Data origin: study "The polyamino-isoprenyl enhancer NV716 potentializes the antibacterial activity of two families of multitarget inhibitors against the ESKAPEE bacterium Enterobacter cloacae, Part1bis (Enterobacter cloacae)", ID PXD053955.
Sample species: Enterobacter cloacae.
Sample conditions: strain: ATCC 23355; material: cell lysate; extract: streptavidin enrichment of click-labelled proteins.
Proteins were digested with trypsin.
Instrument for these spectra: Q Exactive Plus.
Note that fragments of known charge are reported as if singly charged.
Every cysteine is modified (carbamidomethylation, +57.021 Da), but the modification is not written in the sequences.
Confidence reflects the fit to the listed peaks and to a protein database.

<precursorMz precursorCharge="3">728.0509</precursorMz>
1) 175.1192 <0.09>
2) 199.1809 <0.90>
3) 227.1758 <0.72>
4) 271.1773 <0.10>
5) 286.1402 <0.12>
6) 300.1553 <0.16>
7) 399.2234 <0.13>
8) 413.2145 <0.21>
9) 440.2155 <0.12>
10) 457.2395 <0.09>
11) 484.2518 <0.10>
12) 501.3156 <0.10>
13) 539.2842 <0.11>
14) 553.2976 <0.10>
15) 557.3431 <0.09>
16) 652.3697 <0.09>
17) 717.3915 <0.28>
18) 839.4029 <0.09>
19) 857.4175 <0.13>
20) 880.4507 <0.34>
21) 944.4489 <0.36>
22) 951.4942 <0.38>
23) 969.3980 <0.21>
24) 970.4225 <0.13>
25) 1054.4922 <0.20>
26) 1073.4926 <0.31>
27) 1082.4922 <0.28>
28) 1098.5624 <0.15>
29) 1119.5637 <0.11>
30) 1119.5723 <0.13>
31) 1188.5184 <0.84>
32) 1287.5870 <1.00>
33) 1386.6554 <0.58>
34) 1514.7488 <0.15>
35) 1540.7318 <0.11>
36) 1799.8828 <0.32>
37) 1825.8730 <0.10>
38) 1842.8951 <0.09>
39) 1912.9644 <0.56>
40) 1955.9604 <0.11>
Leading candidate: ILIGEVK(carb)VVDESEPFAHEK (confidence 0.85)
Mods: carbamylation on K7; Elemental formula: C98H156N24O32; Precursor mass error: -0.4 ppm; Backbone bonds with an ion: 10 of 18; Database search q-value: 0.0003; Precursor neutral mass: 2181.131 Da; Order not shown by the fragments: G4-K7, E13-F15, H17-K19
Fragment ions:
413.2145  y3
484.2518  y4
857.4175  y7
944.4489  y8
1073.4926  y9
1188.5184  y10
1287.5870  y11
1386.6554  y12
1842.8951  y16
1955.9604  y17
227.1758  b2
839.4029  y7-H2O
1540.7318  y13-NH3
1825.8730  y16-NH3
199.1809  a2
271.1773  internal-VK(carb)
286.1402  internal-GEV
300.1553  internal-IGE
399.2234  internal-IGEV
457.2395  internal-GEVK(carb)